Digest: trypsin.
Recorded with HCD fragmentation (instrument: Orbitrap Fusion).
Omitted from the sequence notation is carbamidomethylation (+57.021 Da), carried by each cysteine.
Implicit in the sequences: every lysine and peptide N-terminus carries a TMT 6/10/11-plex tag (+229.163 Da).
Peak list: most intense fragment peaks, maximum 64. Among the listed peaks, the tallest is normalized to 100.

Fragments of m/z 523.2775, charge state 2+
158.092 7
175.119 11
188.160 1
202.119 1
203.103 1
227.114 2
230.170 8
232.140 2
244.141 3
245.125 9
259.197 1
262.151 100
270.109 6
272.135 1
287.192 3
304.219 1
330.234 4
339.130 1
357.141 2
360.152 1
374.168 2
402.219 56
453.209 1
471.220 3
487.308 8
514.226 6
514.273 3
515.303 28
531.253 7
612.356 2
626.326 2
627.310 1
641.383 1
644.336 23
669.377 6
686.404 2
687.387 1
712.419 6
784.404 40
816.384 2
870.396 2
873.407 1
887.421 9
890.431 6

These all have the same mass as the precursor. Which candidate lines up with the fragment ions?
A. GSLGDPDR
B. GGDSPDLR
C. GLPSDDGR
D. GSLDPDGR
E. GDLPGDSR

The answer is E, GDLPGDSR.

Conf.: very strong
Identified fragments: 158.092: y(1)-NH3; 175.119: y(1); 230.170: tag ion; 244.141: y(2)-H2O; 245.125: y(2)-NH3; 259.197: a(1); 262.151: y(2); 270.109: internal PGD; 287.192: b(1); 357.141: internal PGDS; 360.152: y(3)-NH3; 402.219: b(2); 487.308: a(3); 514.226: y(5)-NH3; 514.273: prec-H2O++; 515.303: b(3); 531.253: y(5); 612.356: b(4); 626.326: y(6)-H2O; 627.310: y(6)-NH3; 641.383: a(5); 644.336: y(6); 669.377: b(5); 784.404: b(6)